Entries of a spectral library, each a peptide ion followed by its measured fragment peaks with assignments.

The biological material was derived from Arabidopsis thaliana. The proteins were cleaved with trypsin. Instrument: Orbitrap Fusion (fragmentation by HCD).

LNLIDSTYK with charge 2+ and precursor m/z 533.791
953.509	33.3 "y8"
936.498	11.1
919.469	7.2
839.464	69.4 "y7"
832.460	8.0
824.446	24.5
823.445	6.6
738.337	6.4
726.378	53.6 "y6"
613.292	70.5 "y5"
498.263	27.8 "y4"
476.248	7.6
454.198	5.5
419.247	7.0
411.227	9.2 "y3"
409.287	29.3
341.224	13.4 "b3"
310.182	19.5 "y2"
296.201	20.8
286.104	6.8
243.136	6.2
235.109	7.7
228.138	79.4 "b2"
215.141	11.0
211.111	23.1 "b2-NH3"
207.116	8.6
200.142	20.3 "a2"
199.183	6.0
183.115	24.8
181.621	13.3
175.121	9.2
159.093	9.3
147.114	14.6 "y1"
136.077	11.6 "immonium Y"
130.089	5.3 "y1-NH3"
129.103	7.7 "y1-H2O"
120.082	26.4
115.088	6.2
110.072	7.9
86.097	100.0 "immonium L/I"
Probability correct: 99%

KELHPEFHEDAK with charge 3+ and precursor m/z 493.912
973.453	16.4
972.437	59.2 "y8"
840.507	16.3
826.343	16.4
774.410	30.7
756.293	17.1
755.300	44.8 "internal PEFHED"
746.348	31.3 "y6"
727.424	15.8
701.417	18.6
676.811	15.1
676.325	17.4 "y11++"
666.311	24.7
631.799	32.0 "b10++"
611.771	13.4
599.279	15.6 "y5"
555.261	20.9 "y9++"
508.288	49.3 "b4"
491.263	20.6 "b4-NH3"
488.234	22.0 "p-NH3+++"
486.725	33.2 "y8++"
462.215	13.0 "y4"
446.679	13.1
408.188	13.4
380.195	22.8 "internal ELH"
362.189	12.7
354.202	16.9 "b3-NH3"
251.150	29.7 "internal LH"
241.117	19.9 "b2-NH3"
240.135	14.2 "b2-H2O"
227.103	16.4 "internal PE"
223.156	18.2 "internal LH-CO"
218.150	68.7 "y2"
201.124	13.3 "y2-NH3"
199.107	13.7 "internal PE-CO"
181.627	38.8
147.112	48.1 "y1"
130.086	20.9 "y1-NH3"
129.102	100.0 "y1-H2O"
110.071	63.9 "immonium H"
Probability correct: 99%

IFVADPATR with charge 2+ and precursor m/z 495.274
876.450	12.5 "y8"
729.386	52.4 "y7"
654.165	2.9
630.319	29.5 "y6"
559.282	7.3 "y5"
444.325	5.0
444.255	100.0 "y4"
433.200	3.1
406.895	2.9
338.016	3.0
261.159	32.2 "b2"
233.164	47.9 "a2"
219.149	6.6
181.627	14.2
129.101	3.1
120.080	31.4 "immonium F"
118.705	2.6
115.417	2.5
103.028	2.9
86.096	36.2 "immonium L/I"
84.612	2.8
79.414	2.7
Probability correct: 99%

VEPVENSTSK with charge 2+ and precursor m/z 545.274
861.444	70.5 "y8"
843.431	4.2 "y8-H2O"
838.917	3.1
764.391	25.6 "y7"
665.321	42.0 "y6"
647.306	6.3 "y6-H2O"
536.275	9.8 "y5"
431.722	3.5
431.226	100.0 "y8++"
422.226	7.3 "y4"
357.719	3.2
336.548	2.5
326.174	6.0 "b3"
273.664	2.9
244.751	2.8
235.113	3.0
234.147	3.2 "y2"
229.121	29.0 "b2"
201.126	46.8 "a2"
197.132	9.6 "internal PV"
183.115	3.0
181.625	11.0
169.136	26.4 "internal PV-CO"
147.114	6.0 "y1"
146.909	2.6
136.077	4.4
129.103	7.3 "y1-H2O"
102.056	4.6 "immonium E"
95.713	3.2
84.081	2.9 "immonium K-NH3"
83.271	2.6
Probability correct: 99%

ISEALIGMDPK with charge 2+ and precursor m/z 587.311
1060.528	18.8 "y10"
973.503	15.2 "y9"
945.384	9.7
844.462	19.2 "y8"
817.370	4.9
814.340	13.5
773.425	20.7 "y7"
727.308	5.0
700.421	6.6
660.339	31.4 "y6"
598.266	7.1
547.255	32.5 "y5"
530.267	5.6
514.286	8.6 "b5"
496.280	6.0 "b5-H2O"
486.292	7.9 "a5"
417.180	7.5 "internal IGMD"
401.204	21.8 "b4"
383.194	5.5 "b4-H2O"
359.192	5.8 "y3"
344.180	5.1
330.166	5.1 "b3"
312.155	10.6 "b3-H2O"
288.119	20.5 "internal SEA"
244.165	100.0 "y2"
229.118	6.8
226.155	11.7 "y2-H2O"
217.082	8.6 "internal SE"
216.098	12.3
201.123	17.5 "b2"
201.087	4.9 "internal EA"
199.071	6.9 "internal SE-H2O"
183.112	9.2 "b2-H2O"
181.623	5.9
173.128	13.7 "a2"
147.112	8.0 "y1"
129.102	10.7 "y1-H2O"
129.065	4.8
102.054	5.2 "immonium E"
86.096	39.4 "immonium L/I"
Probability correct: 99%